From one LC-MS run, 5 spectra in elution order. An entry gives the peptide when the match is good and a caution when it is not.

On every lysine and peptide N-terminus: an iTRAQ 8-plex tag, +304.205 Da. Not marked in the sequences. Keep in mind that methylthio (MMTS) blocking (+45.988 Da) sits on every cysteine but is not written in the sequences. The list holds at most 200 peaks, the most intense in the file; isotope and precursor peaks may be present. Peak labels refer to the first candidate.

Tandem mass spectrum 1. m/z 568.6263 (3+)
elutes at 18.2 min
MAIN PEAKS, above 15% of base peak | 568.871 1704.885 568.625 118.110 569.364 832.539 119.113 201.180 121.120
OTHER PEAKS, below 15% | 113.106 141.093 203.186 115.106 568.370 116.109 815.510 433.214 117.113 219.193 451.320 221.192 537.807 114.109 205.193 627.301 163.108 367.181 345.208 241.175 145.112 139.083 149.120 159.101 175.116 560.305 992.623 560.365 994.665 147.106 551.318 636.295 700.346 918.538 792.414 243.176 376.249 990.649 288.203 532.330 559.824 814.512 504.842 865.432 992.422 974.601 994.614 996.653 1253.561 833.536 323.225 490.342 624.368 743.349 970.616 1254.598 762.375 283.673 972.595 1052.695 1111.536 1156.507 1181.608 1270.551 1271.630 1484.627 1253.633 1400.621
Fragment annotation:
m/z 113.11: tag reporter
m/z 114.11: tag reporter
m/z 115.11: tag reporter
m/z 116.11: tag reporter
m/z 117.11: tag reporter
m/z 118.11: tag reporter
m/z 119.11: tag reporter
m/z 121.12: tag reporter
m/z 283.67: y2^2
m/z 433.21: b5^2
m/z 451.32: y1
m/z 568.63: precursor^3
m/z 865.43: b5
m/z 1156.51: y8
m/z 1253.56: b9
Proposed peptide: SRDSDESGDK (confidence 0.30); or anything else (confidence 0.70)

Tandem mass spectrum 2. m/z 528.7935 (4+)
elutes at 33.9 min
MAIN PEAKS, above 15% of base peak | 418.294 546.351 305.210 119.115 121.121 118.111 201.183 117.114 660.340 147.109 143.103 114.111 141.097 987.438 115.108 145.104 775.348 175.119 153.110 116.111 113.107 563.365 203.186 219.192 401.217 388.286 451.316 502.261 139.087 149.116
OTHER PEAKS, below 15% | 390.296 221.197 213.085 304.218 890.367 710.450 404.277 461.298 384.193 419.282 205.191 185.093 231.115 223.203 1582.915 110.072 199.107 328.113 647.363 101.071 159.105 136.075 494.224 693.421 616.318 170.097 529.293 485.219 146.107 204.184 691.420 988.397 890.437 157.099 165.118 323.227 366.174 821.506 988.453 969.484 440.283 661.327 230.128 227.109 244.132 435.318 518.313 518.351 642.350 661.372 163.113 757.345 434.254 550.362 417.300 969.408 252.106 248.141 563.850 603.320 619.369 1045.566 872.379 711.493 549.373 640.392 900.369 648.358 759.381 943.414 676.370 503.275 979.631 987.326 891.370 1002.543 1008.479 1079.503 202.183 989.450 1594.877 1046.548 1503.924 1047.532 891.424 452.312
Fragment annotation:
m/z 101.07: imm(Q)
m/z 113.11: tag reporter
m/z 114.11: tag reporter
m/z 115.11: tag reporter
m/z 116.11: tag reporter
m/z 117.11: tag reporter
m/z 118.11: tag reporter
m/z 119.12: tag reporter
m/z 121.12: tag reporter
m/z 175.12: y1
m/z 305.21: cleaved tag
m/z 328.11: PDD internal
m/z 384.19: y3-NH3
m/z 390.30: a1
m/z 401.22: y3
m/z 418.29: b1
m/z 485.22: y9-H2O^2
m/z 494.22: y9^2
m/z 502.26: y4
m/z 518.35: a2
m/z 546.35: b2
m/z 563.37: b4^2
m/z 603.32: y5
m/z 660.34: y6
m/z 693.42: b3
m/z 757.35: y7-H2O
m/z 775.35: y7
m/z 872.38: y8-H2O
m/z 890.37: y8
m/z 891.37: y8 13C
m/z 969.41: y9-H2O
m/z 987.44: y9
Proposed peptide: IQFKPDDGTTPER (confidence 0.99)
Share of listed intensity explained: 53% | Bonds covered: 11 of 12 | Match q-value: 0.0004 | Source protein: Far upstream element-binding protein 1 (FUBP1, Q96AE4)

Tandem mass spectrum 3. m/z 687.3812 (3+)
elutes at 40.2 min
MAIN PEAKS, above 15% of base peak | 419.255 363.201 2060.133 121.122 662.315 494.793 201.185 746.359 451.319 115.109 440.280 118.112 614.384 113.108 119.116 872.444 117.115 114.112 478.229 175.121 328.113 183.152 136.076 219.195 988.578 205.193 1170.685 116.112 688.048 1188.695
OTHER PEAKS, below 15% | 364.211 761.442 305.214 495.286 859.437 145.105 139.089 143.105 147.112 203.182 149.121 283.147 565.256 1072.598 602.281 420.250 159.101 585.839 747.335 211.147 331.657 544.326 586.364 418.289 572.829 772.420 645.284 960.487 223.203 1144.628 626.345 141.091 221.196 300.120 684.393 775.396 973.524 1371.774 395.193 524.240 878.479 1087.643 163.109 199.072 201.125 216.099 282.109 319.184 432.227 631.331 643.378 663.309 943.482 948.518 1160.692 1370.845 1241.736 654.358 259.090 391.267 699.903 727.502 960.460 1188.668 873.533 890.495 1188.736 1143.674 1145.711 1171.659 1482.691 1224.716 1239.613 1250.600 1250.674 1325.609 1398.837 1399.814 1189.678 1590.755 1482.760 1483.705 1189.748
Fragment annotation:
m/z 113.11: tag reporter
m/z 114.11: tag reporter
m/z 115.11: tag reporter
m/z 116.11: tag reporter
m/z 117.12: tag reporter
m/z 118.11: tag reporter
m/z 119.12: tag reporter
m/z 121.12: tag reporter
m/z 175.12: y1
m/z 282.11: PSD-H2O internal
m/z 300.12: PSD internal
m/z 305.21: cleaved tag
m/z 331.66: y6^2
m/z 363.20: y3
m/z 418.29: b1
m/z 478.23: y4
m/z 494.79: b6^2
m/z 544.33: b7^2
m/z 565.26: y5
m/z 585.84: b8-H2O^2
m/z 614.38: b3-NH3
m/z 643.38: b9^2
m/z 645.28: y6-NH3
m/z 662.32: y6
m/z 699.90: b10^2
m/z 775.40: y7
m/z 872.44: y8
m/z 873.53: b5
m/z 988.58: b6
m/z 1087.64: b7
m/z 1160.69: a8
m/z 1170.69: b8-H2O
m/z 1171.66: b8-NH3
m/z 1188.70: b8
m/z 1370.85: a10
m/z 1398.84: b10
m/z 2060.13: precursor
Proposed peptide: IGRIEDVTPIPSDSTR (confidence 0.99)
Share of listed intensity explained: 50% | Bonds covered: 11 of 15 | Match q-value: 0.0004 | Source protein: Small ribosomal subunit protein uS11 (RPS14, P62263)

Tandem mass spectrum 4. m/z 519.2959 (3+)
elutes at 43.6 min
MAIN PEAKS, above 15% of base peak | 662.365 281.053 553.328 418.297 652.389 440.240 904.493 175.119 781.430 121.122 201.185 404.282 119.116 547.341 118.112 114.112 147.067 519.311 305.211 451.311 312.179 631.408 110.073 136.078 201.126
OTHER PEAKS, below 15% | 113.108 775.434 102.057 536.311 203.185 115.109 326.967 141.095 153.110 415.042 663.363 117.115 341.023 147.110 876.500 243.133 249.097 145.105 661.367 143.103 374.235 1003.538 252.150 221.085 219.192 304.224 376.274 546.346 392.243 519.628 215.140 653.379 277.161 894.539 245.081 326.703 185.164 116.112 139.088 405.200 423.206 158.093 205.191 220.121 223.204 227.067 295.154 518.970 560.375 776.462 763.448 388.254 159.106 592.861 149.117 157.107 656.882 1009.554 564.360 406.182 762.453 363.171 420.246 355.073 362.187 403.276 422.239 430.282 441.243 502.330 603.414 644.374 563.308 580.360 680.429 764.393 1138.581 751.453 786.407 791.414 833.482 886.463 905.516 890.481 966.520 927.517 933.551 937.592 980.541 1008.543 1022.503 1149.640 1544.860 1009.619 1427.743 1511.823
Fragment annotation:
m/z 102.06: imm(E)
m/z 110.07: imm(H)
m/z 113.11: tag reporter
m/z 114.11: tag reporter
m/z 115.11: tag reporter
m/z 116.11: tag reporter
m/z 117.12: tag reporter
m/z 118.11: tag reporter
m/z 119.12: tag reporter
m/z 121.12: tag reporter
m/z 158.09: y1-NH3
m/z 175.12: y1
m/z 215.14: LE-CO internal
m/z 243.13: LE internal
m/z 277.16: y4^2
m/z 295.15: y2-NH3
m/z 305.21: cleaved tag
m/z 312.18: y2
m/z 326.70: y5^2
m/z 418.30: b1
m/z 423.21: y3-NH3
m/z 440.24: y3
m/z 441.24: y3 13C
m/z 547.34: b2
m/z 553.33: y4
m/z 652.39: y5
m/z 662.37: b3
m/z 663.36: b3 13C
m/z 764.39: y6-NH3
m/z 781.43: y6
m/z 876.50: y7-H2O
m/z 904.49: b5
m/z 1009.55: y8
m/z 1138.58: y9
Proposed peptide: LEDLEVIQHR (confidence 0.99)
Share of listed intensity explained: 52% | Bonds covered: 9 of 9 | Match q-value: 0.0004 | Source protein: Spectrin beta chain, non-erythrocytic 1 (SPTBN1, Q01082)

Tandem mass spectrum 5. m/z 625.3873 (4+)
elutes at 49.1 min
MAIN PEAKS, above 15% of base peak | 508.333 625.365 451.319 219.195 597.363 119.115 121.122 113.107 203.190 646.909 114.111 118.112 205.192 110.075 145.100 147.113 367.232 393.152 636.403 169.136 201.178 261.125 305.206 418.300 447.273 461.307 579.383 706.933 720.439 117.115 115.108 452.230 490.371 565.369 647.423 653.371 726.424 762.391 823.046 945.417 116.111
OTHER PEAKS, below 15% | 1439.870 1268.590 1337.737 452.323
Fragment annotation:
m/z 113.11: tag reporter
m/z 114.11: tag reporter
m/z 115.11: tag reporter
m/z 116.11: tag reporter
m/z 117.12: tag reporter
m/z 118.11: tag reporter
m/z 119.12: tag reporter
m/z 121.12: tag reporter
m/z 367.23: y5^2
m/z 451.32: y1
m/z 452.32: y1 13C
m/z 508.33: y2
m/z 579.38: y3
m/z 636.40: y4
m/z 646.91: b6^2
m/z 720.44: b7^2
m/z 1439.87: b7
Proposed peptide: M[+15.9949]KPLVVFVLGGPGAGK (confidence 0.90)
Share of listed intensity explained: 44% | Bonds covered: 7 of 15 | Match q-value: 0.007 | Source protein: UMP-CMP kinase (CMPK1, P30085)

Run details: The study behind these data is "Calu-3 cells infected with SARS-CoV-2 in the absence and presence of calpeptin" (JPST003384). The biological source of the sample is Homo sapiens. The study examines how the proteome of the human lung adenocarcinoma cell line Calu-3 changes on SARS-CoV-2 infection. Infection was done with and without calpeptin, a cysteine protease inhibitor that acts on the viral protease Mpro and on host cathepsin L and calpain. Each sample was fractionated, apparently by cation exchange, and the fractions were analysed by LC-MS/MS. Enzyme: trypsin. Spectra were acquired on TripleTOF 5600.